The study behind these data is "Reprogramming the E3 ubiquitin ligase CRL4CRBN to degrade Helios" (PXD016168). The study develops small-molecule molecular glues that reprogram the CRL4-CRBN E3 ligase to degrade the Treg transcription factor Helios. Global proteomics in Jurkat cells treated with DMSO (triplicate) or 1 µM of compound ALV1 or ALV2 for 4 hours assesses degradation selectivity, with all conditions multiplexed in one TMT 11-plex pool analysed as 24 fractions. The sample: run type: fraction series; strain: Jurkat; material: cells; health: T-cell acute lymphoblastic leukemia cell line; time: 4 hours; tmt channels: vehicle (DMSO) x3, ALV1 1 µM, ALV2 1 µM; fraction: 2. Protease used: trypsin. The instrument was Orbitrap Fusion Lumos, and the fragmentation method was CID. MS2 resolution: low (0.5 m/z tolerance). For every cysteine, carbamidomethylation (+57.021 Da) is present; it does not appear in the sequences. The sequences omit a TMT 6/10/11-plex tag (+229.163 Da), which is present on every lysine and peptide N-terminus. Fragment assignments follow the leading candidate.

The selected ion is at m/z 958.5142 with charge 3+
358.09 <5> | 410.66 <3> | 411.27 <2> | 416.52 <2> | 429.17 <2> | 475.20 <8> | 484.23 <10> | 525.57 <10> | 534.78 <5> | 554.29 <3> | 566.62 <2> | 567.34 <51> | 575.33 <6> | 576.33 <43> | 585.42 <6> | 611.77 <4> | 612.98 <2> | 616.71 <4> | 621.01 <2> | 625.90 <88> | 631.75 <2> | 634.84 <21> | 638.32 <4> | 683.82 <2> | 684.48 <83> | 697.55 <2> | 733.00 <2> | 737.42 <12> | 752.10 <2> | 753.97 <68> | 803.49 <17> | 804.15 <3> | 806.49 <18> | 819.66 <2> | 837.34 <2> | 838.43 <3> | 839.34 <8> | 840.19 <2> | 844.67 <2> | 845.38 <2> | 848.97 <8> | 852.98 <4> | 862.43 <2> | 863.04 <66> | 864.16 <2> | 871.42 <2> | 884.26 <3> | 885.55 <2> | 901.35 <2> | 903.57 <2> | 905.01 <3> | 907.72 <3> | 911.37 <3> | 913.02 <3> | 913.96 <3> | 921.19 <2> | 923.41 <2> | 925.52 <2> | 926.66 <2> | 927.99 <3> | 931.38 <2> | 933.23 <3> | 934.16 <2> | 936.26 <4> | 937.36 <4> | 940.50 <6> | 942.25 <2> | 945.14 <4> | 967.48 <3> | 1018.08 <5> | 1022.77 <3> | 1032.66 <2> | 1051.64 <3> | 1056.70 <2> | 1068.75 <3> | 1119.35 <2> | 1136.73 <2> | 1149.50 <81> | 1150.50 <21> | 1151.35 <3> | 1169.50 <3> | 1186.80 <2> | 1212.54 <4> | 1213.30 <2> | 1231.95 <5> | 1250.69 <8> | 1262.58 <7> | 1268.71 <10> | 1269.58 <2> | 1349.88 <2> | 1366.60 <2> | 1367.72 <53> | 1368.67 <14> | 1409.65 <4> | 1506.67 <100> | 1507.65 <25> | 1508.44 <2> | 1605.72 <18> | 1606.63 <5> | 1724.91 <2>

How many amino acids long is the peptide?
It contains 24 residues.

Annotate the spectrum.
  839.34 y7
  1149.50 y10
  575.33 y10++
  1262.58 y11
  631.75 y11++
  1409.65 y12
  1506.67 y13
  753.97 y13++
  1605.72 y14
  803.49 y14++
  852.98 y15++
  903.57 y16++
  638.32 b4
  737.42 b5
  838.43 b6
  967.48 b7
  484.23 b7++
  534.78 b8++
  1169.50 b9
  585.42 b9++
  1268.71 b10
  634.84 b10++
  1367.72 b11
  684.48 b11++
  806.49 b13++
  1724.91 b14
  863.04 b14++
  1018.08 b17++
  1212.54 b20++
  1250.69 b10-H2O
  840.19 y7 13C
  1150.50 y10 13C
  1269.58 b10 13C
  1368.67 b11 13C
  1507.65 y13 13C
  1606.63 y14 13C

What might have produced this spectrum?
  HSALVTETTVVPFLPVNPEYSSTR (confidence 0.99)

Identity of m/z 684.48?
The identity of the m/z 684.48 peak is b11++: the first 11 residues (HSALVTETTVV), charge 2+.